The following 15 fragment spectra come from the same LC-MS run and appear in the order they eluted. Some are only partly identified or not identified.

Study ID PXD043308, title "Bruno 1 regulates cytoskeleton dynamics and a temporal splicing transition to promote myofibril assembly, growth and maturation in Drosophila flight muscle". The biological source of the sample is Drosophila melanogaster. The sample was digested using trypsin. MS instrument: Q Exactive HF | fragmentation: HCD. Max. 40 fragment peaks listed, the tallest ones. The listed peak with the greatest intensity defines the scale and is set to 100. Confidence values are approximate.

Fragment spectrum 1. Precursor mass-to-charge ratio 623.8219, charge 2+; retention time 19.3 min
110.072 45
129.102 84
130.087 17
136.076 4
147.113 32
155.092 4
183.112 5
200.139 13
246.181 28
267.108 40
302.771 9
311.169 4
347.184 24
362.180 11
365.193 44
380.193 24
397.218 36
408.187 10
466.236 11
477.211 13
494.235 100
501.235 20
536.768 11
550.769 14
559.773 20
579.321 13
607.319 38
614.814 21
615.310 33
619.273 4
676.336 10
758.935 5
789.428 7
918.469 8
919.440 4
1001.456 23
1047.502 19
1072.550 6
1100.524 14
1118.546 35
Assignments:
* 147.113 = y1
* 246.181 = y2
* 676.336 = y6
* 789.428 = y7
* 918.469 = y8
* 1047.502 = y9
* 1118.546 = y10
* 559.773 = y10(2+)
* 200.139 = b2
* 1001.456 = b9
* 501.235 = b9(2+)
* 1100.524 = b10
* 550.769 = b10(2+)
* 129.102 = y1-18
* 130.087 = y1-17
* 183.112 = b2-17
* 311.169 = b3-18
* 614.814 = precursor-18(2+)
* 615.310 = precursor-17(2+)
* 362.180 = int. ELH-18
* 380.193 = int. ELH
* 110.072 = immonium H
Best hit: KAEELHAAEVK with a sodium ion in place of a proton (+21.982 Da); the site is not settled (0.90)

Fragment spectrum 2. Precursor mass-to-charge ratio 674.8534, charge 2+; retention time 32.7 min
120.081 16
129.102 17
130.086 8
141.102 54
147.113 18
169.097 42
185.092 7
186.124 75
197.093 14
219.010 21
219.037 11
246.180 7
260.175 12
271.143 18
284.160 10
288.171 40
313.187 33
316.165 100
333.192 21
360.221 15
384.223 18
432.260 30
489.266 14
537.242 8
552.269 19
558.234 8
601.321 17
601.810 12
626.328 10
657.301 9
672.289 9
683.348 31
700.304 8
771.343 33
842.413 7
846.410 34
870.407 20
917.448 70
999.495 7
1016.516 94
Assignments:
* 147.113 = y1
* 246.180 = y2
* 360.221 = y3
* 489.266 = y4
* 626.328 = y5
* 683.348 = y6
* 846.410 = y7
* 917.448 = y8
* 1016.516 = y9
* 601.321 = y10(2+)
* 333.192 = b2
* 432.260 = b3
* 552.269 = b9(2+)
* 129.102 = y1-18
* 130.086 = y1-17
* 999.495 = y9-17
* 316.165 = b2-17
* 120.081 = immonium F
Best hit: FK[Carbamidomethyl]VAYGHENVK (0.75)

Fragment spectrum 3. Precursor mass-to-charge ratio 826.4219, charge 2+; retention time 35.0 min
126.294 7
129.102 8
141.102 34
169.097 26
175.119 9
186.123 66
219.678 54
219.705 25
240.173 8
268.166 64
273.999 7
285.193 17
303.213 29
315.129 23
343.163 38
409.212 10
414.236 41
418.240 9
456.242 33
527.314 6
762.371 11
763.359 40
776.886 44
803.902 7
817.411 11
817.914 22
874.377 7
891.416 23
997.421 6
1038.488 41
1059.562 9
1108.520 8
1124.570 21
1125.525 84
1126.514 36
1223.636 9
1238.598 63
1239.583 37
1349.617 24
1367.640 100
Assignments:
* 303.213 = y2
* 418.240 = y3
* 763.359 = y6
* 891.416 = y7
* 1038.488 = y8
* 1125.525 = y9
* 1238.598 = y10
* 1367.640 = y11
* 776.886 = y12(2+)
* 285.193 = b2
* 414.236 = b3
* 527.314 = b4
* 1349.617 = b11
* 129.102 = y1-18
* 874.377 = y7-17
* 268.166 = b2-17
* 817.411 = precursor-18(2+)
* 817.914 = precursor-17(2+)
Best hit: VK[Carbamidomethyl]ELSFQSEEDRK (0.75)

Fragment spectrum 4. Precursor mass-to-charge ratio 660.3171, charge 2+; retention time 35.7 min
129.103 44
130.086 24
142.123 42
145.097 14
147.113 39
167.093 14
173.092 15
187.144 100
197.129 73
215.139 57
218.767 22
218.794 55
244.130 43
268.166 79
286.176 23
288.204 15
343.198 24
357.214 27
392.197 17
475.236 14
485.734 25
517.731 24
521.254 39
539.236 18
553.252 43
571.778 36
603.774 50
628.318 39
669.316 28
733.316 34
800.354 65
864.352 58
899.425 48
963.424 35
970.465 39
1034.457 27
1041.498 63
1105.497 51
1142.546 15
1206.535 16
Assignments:
* 147.113 = y1
* 392.197 = y4
* 539.236 = y5
* 733.316 = y6
* 864.352 = y7
* 963.424 = y8
* 1034.457 = y9
* 517.731 = y9(2+)
* 1105.497 = y10
* 553.252 = y10(2+)
* 1206.535 = y11
* 603.774 = y11(2+)
* 215.139 = b2
* 286.176 = b3
* 357.214 = b4
* 129.103 = y1-18
* 130.086 = y1-17
* 475.236 = y5-64
* 669.316 = y6-64
* 800.354 = y7-64
* 899.425 = y8-64
* 970.465 = y9-64
* 485.734 = y9-64(2+)
* 1041.498 = y10-64
* 521.254 = y10-64(2+)
* 1142.546 = y11-64
* 571.778 = y11-64(2+)
* 197.129 = b2-18
* 268.166 = b3-18
* 187.144 = a2
* 628.318 = precursor-64(2+)
* 145.097 = int. TA-28
* 173.092 = int. TA
* 244.130 = int. TAA
* 343.198 = int. TAAV
Best hit: ITAAVMH[Carbamidomethyl]M[Oxidation]GGMK (0.75)

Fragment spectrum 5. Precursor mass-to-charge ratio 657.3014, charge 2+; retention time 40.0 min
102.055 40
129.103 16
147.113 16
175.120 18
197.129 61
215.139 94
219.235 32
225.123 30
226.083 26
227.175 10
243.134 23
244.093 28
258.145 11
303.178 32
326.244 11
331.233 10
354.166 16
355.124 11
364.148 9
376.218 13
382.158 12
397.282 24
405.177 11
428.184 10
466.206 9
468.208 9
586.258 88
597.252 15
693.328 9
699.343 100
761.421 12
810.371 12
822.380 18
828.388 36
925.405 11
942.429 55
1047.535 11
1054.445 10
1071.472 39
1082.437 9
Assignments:
* 175.120 = y1
* 303.178 = y2
* 586.258 = y5
* 699.343 = y6
* 828.388 = y7
* 942.429 = y8
* 1071.472 = y9
* 243.134 = b2
* 810.371 = y7-18
* 925.405 = y8-17
* 1054.445 = y9-17
* 225.123 = b2-18
* 354.166 = b3-18
* 468.208 = b4-18
* 597.252 = b5-18
* 102.055 = a1
* 215.139 = a2
* 226.083 = int. EN-18
* 244.093 = int. EN
Best hit: ELENELD[Dehydrated]GEQR (0.70); ELENELDGE[Dehydrated]QR (0.20)

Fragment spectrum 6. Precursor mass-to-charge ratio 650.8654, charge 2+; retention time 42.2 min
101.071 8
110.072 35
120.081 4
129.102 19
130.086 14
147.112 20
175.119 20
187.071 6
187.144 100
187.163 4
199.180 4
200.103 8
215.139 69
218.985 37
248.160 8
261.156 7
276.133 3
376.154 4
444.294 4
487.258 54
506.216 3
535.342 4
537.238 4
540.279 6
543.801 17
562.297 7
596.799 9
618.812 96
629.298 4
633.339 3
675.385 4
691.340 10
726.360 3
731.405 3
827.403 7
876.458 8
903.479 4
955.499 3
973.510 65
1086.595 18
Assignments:
* 147.112 = y1
* 248.160 = y2
* 562.297 = y4
* 691.340 = y5
* 876.458 = y6
* 973.510 = y7
* 487.258 = y7(2+)
* 1086.595 = y8
* 543.801 = y8(2+)
* 215.139 = b2
* 129.102 = y1-18
* 130.086 = y1-17
* 955.499 = y7-18
* 187.144 = a2
* 540.279 = int. PK[Carbamidomethyl]EQ
* 726.360 = int. PK[Carbamidomethyl]EQW
* 827.403 = int. PK[Carbamidomethyl]EQWT
* 101.071 = immonium Q
Best hit: TILPK[Carbamidomethyl]EQWTK (0.75)

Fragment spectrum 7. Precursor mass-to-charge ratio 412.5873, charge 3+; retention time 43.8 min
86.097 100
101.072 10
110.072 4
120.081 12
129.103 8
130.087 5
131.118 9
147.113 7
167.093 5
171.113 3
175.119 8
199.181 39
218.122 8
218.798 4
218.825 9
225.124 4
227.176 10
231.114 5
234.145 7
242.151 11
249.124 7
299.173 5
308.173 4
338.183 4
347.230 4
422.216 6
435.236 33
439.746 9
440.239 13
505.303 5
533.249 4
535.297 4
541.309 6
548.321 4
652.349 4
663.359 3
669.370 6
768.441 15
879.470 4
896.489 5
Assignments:
* 147.113 = y1
* 234.145 = y2
* 347.230 = y3
* 541.309 = y4
* 669.370 = y5
* 768.441 = y6
* 896.489 = y7
* 227.176 = b2
* 129.103 = y1-18
* 130.087 = y1-17
* 652.349 = y5-17
* 879.470 = y7-17
* 439.746 = y7-18(2+)
* 440.239 = y7-17(2+)
* 199.181 = a2
* 242.151 = int. LQ
* 308.173 = int. H[Carbamidomethyl]I
* 422.216 = int. VQH[Carbamidomethyl]
* 535.297 = int. VQH[Carbamidomethyl]I
* 86.097 = immonium L/I
* 101.072 = immonium Q
* 110.072 = immonium H
Best hit: LLLQVQH[Carbamidomethyl]ISK (0.90)

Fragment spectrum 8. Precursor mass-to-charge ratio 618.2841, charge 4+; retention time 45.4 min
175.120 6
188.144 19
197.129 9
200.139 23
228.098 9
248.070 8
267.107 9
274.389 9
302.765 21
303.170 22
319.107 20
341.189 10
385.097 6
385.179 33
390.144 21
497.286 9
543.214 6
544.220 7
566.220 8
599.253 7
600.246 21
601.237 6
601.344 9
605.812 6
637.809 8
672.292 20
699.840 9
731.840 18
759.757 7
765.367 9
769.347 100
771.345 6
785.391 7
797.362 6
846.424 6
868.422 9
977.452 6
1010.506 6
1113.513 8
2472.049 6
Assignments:
* 341.189 = y3
* 672.292 = y6
* 769.347 = y7
* 385.179 = y7(2+)
* 868.422 = y8
* 797.362 = y14(2+)
* 248.070 = b2
* 319.107 = b3
* 390.144 = b4
* 197.129 = int. VP
* 267.107 = int. EH
* 566.220 = int. PSDEH
Best hit: SC[Carbamidomethyl]AAVC[Carbamidomethyl]GLGTDHC[Carbamidomethyl]IVVPSDEHGK with an M+1 precursor (0.90)

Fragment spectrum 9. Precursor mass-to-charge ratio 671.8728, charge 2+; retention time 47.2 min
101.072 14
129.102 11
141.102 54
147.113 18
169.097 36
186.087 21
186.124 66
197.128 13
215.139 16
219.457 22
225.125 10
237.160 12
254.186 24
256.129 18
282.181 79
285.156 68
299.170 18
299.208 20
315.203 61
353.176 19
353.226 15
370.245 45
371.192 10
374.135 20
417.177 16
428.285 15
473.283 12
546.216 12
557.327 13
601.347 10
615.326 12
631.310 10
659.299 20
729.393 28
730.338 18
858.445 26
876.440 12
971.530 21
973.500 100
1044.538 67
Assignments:
* 147.113 = y1
* 315.203 = y3
* 428.285 = y4
* 557.327 = y5
* 876.440 = y8
* 973.500 = y9
* 1044.538 = y10
* 615.326 = y11(2+)
* 299.208 = b2
* 370.245 = b3
* 129.102 = y1-18
* 282.181 = b2-17
* 141.102 = int. AP-28
* 169.097 = int. AP
* 417.177 = int. PFGD
* 546.216 = int. PFGDE
* 659.299 = int. PFGDEL
Best hit: LK[Carbamidomethyl]APFGDELPAK (0.70); [Carbamidomethyl]-LKAPFGDELPAK (0.05)

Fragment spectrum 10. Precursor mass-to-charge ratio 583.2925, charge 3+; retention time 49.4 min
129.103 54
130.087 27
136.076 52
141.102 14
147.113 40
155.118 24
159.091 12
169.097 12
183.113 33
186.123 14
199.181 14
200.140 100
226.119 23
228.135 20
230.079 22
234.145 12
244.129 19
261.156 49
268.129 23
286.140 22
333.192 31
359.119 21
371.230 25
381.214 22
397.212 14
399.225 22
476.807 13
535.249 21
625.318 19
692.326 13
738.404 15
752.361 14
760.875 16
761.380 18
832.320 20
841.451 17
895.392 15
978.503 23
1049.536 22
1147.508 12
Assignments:
* 147.113 = y1
* 261.156 = y2
* 978.503 = y8
* 1049.536 = y9
* 760.875 = y13(2+)
* 228.135 = b2
* 129.103 = y1-18
* 130.087 = y1-17
* 244.129 = y2-17
* 752.361 = b7-18
* 200.140 = a2
* 359.119 = int. NDE
* 761.380 = y13(2+) M+1
Best hit: NLNDEIAHQD[Dehydrated]ELINK (0.30); NLNDEIAHQDE[Dehydrated]LINK (0.10)

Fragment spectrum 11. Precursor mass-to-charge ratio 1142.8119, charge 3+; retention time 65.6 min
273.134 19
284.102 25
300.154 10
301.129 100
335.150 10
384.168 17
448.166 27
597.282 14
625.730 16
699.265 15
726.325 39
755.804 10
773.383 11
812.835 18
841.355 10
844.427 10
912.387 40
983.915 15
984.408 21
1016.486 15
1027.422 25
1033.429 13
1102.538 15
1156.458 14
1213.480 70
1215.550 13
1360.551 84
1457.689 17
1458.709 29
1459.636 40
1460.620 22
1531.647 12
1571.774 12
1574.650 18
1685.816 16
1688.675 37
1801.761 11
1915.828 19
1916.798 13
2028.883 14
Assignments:
* 335.150 = y2
* 597.282 = y4
* 726.325 = y5
* 841.355 = y6
* 912.387 = y7
* 1027.422 = y8
* 1156.458 = y9
* 1213.480 = y10
* 1360.551 = y11
* 1459.636 = y12
* 1574.650 = y13
* 1688.675 = y14
* 1801.761 = y15
* 1915.828 = y16
* 2028.883 = y17
* 301.129 = b2
* 448.166 = b3
* 625.730 = b10(2+)
* 699.265 = b11(2+)
* 755.804 = b12(2+)
* 812.835 = b13(2+)
* 983.915 = b16(2+)
* 1033.429 = b17(2+)
* 384.168 = b3-64
* 273.134 = a2
* 984.408 = b16(2+) M+1
Best hit: YHM[Oxidation]YSEGDNHFLNINDVFGEDADEYVC[Carbamidomethyl]R with an M+1 precursor (0.99)

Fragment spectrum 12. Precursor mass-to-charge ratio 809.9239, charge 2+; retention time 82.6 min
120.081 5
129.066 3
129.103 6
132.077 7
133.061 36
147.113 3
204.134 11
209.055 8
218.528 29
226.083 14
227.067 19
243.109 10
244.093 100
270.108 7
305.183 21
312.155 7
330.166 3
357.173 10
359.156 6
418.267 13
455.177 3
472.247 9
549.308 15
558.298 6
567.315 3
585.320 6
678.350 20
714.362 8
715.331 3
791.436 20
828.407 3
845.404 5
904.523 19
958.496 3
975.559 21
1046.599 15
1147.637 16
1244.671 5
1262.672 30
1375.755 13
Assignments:
* 147.113 = y1
* 204.134 = y2
* 305.183 = y3
* 418.267 = y4
* 549.308 = y5
* 678.350 = y6
* 791.436 = y7
* 904.523 = y8
* 975.559 = y9
* 1046.599 = y10
* 1147.637 = y11
* 1262.672 = y12
* 1375.755 = y13
* 244.093 = b2
* 357.173 = b3
* 715.331 = b7
* 828.407 = b8
* 129.103 = y1-18
* 1244.671 = y12-18
* 226.083 = b2-18
* 227.067 = b2-17
* 455.177 = b4-17
* 312.155 = int. IDT-18
* 330.166 = int. IDT
* 359.156 = int. DTAA
Best hit: N[Deamidated]QIDTAALIEMLTGK (0.65); NQ[Deamidated]IDTAALIEMLTGK (0.35)

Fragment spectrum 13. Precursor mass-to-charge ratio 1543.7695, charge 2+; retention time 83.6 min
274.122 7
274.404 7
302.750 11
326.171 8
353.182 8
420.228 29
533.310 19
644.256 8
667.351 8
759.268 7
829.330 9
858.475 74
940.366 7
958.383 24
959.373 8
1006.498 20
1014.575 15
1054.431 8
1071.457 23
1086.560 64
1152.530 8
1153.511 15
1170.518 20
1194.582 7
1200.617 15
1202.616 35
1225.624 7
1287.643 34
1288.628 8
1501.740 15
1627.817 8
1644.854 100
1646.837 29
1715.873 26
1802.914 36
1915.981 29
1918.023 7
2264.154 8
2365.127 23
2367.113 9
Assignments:
* 420.228 = y3
* 533.310 = y4
* 858.475 = y7
* 1086.560 = y9
* 1200.617 = y10
* 1287.643 = y11
* 1644.854 = y14
* 1715.873 = y15
* 1802.914 = y16
* 1915.981 = y17
* 644.256 = b6
* 829.330 = b8
* 958.383 = b9
* 1071.457 = b10
* 1170.518 = b11
* 1627.817 = y14-17
* 940.366 = b9-18
* 1054.431 = b10-17
* 1152.530 = b11-18
* 1153.511 = b11-17
* 274.122 = int. WS
* 326.171 = int. PEV
* 667.351 = int. PMPEVI
Best hit: DVNADEGQELVLSAPFISNPMPEVIWSK with an M+1 precursor (0.99)

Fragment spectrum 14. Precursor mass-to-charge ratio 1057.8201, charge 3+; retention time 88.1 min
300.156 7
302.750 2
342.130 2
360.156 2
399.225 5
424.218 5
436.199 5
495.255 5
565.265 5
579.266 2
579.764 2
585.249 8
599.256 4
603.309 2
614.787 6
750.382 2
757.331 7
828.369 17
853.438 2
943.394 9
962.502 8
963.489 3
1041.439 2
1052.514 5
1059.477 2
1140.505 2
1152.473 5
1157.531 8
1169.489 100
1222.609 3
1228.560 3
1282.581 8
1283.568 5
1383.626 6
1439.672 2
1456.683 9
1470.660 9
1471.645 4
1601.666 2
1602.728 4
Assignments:
* 436.199 = y3
* 599.256 = y4
* 757.331 = y6
* 828.369 = y7
* 943.394 = y8
* 1169.489 = y10
* 585.249 = y10(2+)
* 1282.581 = y11
* 1383.626 = y12
* 1470.660 = y13
* 1157.531 = b10
* 1228.560 = b11
* 1456.683 = b13
* 1152.473 = y10-17
* 360.156 = b3-18
* 1041.439 = b9-17
* 1140.505 = b10-17
* 300.156 = int. ALD
* 342.130 = int. PED
* 399.225 = int. VALD
Best hit: FTETNNFGFVALDIMSTLPEDAGTYTC[Carbamidomethyl]R with an M+1 precursor (0.90)

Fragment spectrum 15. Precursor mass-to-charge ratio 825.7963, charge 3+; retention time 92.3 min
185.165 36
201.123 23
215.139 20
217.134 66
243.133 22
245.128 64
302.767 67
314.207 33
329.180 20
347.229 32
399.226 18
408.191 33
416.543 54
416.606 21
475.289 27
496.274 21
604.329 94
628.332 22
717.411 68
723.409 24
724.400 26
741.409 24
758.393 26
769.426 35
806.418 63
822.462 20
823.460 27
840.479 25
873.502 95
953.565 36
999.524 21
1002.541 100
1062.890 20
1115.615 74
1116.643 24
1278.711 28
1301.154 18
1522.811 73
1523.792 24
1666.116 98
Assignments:
* 347.229 = y3
* 475.289 = y4
* 604.329 = y5
* 717.411 = y6
* 873.502 = y7
* 1002.541 = y8
* 1115.615 = y9
* 1522.811 = y12
* 314.207 = b3
* 741.409 = b7
* 840.479 = b8
* 953.565 = b9
* 723.409 = b7-18
* 822.462 = b8-18
* 823.460 = b8-17
* 185.165 = a2
* 201.123 = int. VT
* 215.139 = int. TL
* 217.134 = int. PF-28
* 243.133 = int. LE
* 245.128 = int. PF
* 329.180 = int. TLN
* 408.191 = int. PFY
Best hit: LVTLNAEVIPFYLEK[Formyl]LEQTVK (0.90)